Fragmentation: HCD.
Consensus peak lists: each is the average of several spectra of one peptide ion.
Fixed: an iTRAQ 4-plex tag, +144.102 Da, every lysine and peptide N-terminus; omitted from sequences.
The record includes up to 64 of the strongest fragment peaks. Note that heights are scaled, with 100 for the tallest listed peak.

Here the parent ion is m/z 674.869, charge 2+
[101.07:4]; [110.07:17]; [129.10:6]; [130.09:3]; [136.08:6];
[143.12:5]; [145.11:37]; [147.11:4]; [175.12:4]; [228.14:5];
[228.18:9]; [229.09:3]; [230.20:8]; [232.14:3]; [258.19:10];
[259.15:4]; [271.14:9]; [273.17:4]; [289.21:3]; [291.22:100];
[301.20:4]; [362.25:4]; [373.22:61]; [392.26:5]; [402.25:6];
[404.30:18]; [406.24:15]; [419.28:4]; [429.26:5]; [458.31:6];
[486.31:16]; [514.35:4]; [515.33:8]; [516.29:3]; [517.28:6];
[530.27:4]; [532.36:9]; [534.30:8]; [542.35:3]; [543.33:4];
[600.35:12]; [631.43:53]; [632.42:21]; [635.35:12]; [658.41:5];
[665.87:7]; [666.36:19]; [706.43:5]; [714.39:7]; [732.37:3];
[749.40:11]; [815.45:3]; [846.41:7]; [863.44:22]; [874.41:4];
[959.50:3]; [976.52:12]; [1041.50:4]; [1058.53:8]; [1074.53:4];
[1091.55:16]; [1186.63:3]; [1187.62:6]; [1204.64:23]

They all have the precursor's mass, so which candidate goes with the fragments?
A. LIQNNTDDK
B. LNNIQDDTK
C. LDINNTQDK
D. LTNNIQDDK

Answer: C (LDINNTQDK). Matched b and y ions stand at 5 for A, 6 for B, 15 for C and 5 for D.

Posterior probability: 99%
Peak annotations: imm. Q (101.07), cleaved tag (145.11), internal-IN (228.14), internal-NN (229.09), a1 (230.20), b1 (258.19), y1 (291.22), b2 (373.22), y2 (406.24), a3 (458.31), b3 (486.31), y3-H2O (516.29), y3-NH3 (517.28), y3 (534.30), b4 (600.35), y4 (635.35), p-H2O²⁺ (665.87), p-NH3²⁺ (666.36), b5 (714.39), y5-NH3 (732.37), y5 (749.40), b6 (815.45), y6-NH3 (846.41), y6 (863.44), y7-NH3 (959.50), y7 (976.52), b8-NH3 (1041.50), b8 (1058.53), y8-NH3 (1074.53), y8 (1091.55)